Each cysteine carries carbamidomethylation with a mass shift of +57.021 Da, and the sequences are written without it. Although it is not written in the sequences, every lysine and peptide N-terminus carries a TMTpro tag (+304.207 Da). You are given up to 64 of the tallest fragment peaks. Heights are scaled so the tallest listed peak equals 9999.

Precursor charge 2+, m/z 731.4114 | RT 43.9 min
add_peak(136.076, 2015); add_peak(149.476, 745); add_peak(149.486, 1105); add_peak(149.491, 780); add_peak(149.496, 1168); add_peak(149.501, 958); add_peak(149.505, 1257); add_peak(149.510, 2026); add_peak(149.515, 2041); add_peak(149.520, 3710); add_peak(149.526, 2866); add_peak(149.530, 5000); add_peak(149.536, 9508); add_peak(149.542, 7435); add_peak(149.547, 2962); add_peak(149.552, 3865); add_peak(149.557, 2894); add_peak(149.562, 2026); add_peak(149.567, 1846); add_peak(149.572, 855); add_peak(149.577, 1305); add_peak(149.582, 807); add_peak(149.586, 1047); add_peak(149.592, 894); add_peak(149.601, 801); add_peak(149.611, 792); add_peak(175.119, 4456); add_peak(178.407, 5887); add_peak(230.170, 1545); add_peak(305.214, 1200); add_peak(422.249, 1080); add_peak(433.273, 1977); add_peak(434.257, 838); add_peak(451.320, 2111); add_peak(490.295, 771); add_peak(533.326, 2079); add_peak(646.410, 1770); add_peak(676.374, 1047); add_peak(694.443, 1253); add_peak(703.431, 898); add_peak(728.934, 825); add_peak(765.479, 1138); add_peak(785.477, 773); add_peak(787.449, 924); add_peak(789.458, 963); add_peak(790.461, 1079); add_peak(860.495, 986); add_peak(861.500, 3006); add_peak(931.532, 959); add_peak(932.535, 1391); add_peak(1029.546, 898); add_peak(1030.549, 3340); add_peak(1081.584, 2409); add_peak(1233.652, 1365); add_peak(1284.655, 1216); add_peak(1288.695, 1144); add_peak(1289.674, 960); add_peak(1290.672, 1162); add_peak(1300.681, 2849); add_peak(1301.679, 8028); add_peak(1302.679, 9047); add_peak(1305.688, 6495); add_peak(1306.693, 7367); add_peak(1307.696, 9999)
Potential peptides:
#1 QGWLAALQDR (90%)
Mods: only the fixed ones; Explained intensity: 9%; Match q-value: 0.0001; Protein: Nurim (NRM, Q8IXM6); Measured neutral mass: 1460.808 Da
Peak annotations:
175.119	y1
1029.546	y9
433.273	b1
490.295	b2
676.374	b3
789.458	b4
860.495	b5
931.532	b6
305.214	cleaved tag

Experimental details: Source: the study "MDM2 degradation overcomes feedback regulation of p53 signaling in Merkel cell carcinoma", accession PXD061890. Biological source: Homo sapiens. Digest: trypsin. MS2 spectra: HCD, acquired on Orbitrap Fusion Lumos.